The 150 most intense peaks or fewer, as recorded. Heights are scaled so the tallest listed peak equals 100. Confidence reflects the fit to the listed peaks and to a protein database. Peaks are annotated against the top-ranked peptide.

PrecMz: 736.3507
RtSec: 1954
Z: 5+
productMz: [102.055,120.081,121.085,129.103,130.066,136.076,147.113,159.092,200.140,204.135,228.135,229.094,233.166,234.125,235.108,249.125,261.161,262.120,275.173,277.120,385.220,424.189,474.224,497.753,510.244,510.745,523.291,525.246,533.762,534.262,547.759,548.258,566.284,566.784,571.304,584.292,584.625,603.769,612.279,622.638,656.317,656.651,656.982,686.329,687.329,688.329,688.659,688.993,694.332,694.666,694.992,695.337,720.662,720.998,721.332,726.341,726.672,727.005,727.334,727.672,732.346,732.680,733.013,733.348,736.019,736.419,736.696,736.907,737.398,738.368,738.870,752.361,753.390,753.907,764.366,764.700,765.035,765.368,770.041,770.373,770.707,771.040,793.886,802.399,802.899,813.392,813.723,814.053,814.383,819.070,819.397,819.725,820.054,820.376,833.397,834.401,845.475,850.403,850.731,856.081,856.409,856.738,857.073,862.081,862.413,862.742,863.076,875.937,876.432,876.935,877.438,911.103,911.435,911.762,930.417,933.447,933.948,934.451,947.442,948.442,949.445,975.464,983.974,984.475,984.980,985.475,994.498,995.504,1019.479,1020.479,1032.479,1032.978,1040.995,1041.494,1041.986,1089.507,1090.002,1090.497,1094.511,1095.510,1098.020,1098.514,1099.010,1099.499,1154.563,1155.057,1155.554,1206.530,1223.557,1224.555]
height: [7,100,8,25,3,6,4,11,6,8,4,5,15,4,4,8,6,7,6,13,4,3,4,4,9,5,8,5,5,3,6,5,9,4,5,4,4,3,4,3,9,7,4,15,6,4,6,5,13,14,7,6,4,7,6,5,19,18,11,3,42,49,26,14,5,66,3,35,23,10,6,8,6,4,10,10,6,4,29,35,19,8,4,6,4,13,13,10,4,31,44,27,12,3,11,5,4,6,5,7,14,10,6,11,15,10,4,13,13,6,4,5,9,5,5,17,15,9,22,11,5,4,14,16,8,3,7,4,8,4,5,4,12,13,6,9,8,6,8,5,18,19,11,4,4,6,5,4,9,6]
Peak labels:
m/z 147.113: y1 +K
m/z 204.135: y2 +G
m/z 275.173: y3 +A
m/z 523.291: y5 +TF
m/z 752.361: y8 +GGD
m/z 994.498: y11 +GGK
m/z 497.753: y11++
m/z 566.284: y12++ +H
m/z 738.368: y15++ +SKE
m/z 802.399: y16++ +Q
m/z 875.937: y17++ +F
m/z 584.292: y17+++
m/z 933.447: y18++ +D
m/z 622.638: y18+++
m/z 983.974: y19++ +T
m/z 656.317: y19+++
m/z 1040.995: y20++ +N
m/z 694.332: y20+++
m/z 1098.020: y21++ +N
m/z 732.346: y21+++
m/z 1154.563: y22++ +L
m/z 770.041: y22+++
m/z 819.070: y23+++ +F
m/z 862.081: y24+++ +E
m/z 911.103: y25+++ +F
m/z 200.140: b2 +AK
m/z 385.220: b4 +GQ
m/z 571.304: b5 +W
m/z 686.329: b6 +D
m/z 833.397: b7 +F
m/z 947.442: b8 +N
m/z 474.224: b8++
m/z 1094.511: b9 +F
m/z 547.759: b9++
m/z 1223.557: b10 +E
m/z 612.279: b10++
m/z 856.409: b14++
m/z 129.103: y1-H2O
m/z 793.886: y16-NH3++
m/z 975.464: y19-NH3++
m/z 1032.479: y20-NH3++
m/z 1089.507: y21-NH3++
m/z 930.417: b8-NH3
m/z 1206.530: b10-NH3
m/z 603.769: b10-NH3++
m/z 228.135: internal LN
m/z 229.094: internal NN
m/z 233.166: internal FL-CO
m/z 234.125: internal FN-CO
m/z 249.125: internal TF
m/z 261.161: internal FL
m/z 262.120: internal FN
m/z 277.120: internal FE
m/z 424.189: internal FEF
m/z 102.055: imm E
m/z 120.081: imm F
m/z 159.092: imm W
m/z 121.085: imm F 13C
m/z 548.258: b9++ 13C
m/z 566.784: y12++ 13C
m/z 584.625: y17+++ 13C
m/z 656.651: y19+++ 13C
m/z 656.982: y19+++ 13C2
m/z 687.329: b6 13C
m/z 688.329: b6 13C2
m/z 694.666: y20+++ 13C
m/z 732.680: y21+++ 13C
m/z 733.013: y21+++ 13C2
m/z 733.348: y21+++ 13C3
m/z 738.870: y15++ 13C
m/z 770.373: y22+++ 13C
m/z 770.707: y22+++ 13C2
m/z 771.040: y22+++ 13C3
m/z 802.899: y16++ 13C
m/z 819.397: y23+++ 13C
m/z 819.725: y23+++ 13C2
m/z 820.054: y23+++ 13C3
m/z 834.401: b7 13C
m/z 862.413: y24+++ 13C
m/z 862.742: y24+++ 13C2
m/z 863.076: y24+++ 13C3
m/z 876.432: y17++ 13C
m/z 876.935: y17++ 13C2
m/z 877.438: y17++ 13C3
m/z 911.435: y25+++ 13C
m/z 911.762: y25+++ 13C2
m/z 933.948: y18++ 13C
m/z 934.451: y18++ 13C2
m/z 948.442: b8 13C
m/z 949.445: b8 13C2
m/z 984.475: y19++ 13C
m/z 984.980: y19++ 13C2
m/z 985.475: y19++ 13C3
m/z 995.504: y11 13C
m/z 1032.978: y20-NH3++ 13C
m/z 1041.494: y20++ 13C
m/z 1090.002: y21-NH3++ 13C
m/z 1090.497: y21-NH3++ 13C2
m/z 1095.510: b9 13C
m/z 1098.514: y21++ 13C
m/z 1099.010: y21++ 13C2
m/z 1155.057: y22++ 13C
m/z 1155.554: y22++ 13C2
m/z 1224.555: b10 13C
Match: AKGQWDFNFEFLNNTDFQSKEHGGKGGDTFAGK, 0.99
PTMs: none
Molecular formula: C165H233N45O52
Theoretical neutral mass: 3676.6971 Da
Explained intensity: 74%
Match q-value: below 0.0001
Stretches of unproven order: A1-K2, G3-Q4, S19-E21, G23-K25, G26-D28, T29-F30

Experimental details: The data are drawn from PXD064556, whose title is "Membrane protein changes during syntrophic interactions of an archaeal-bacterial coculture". Organisms in this study: Nitratidesulfovibrio vulgaris str. Hildenborough and Methanococcus maripaludis S2. Conditions of this sample: material: whole cells; medium: CCMA medium, anaerobic, 37 °C; time: stationary phase. For digestion, trypsin was used. These are HCD spectra acquired on Orbitrap Exploris 480.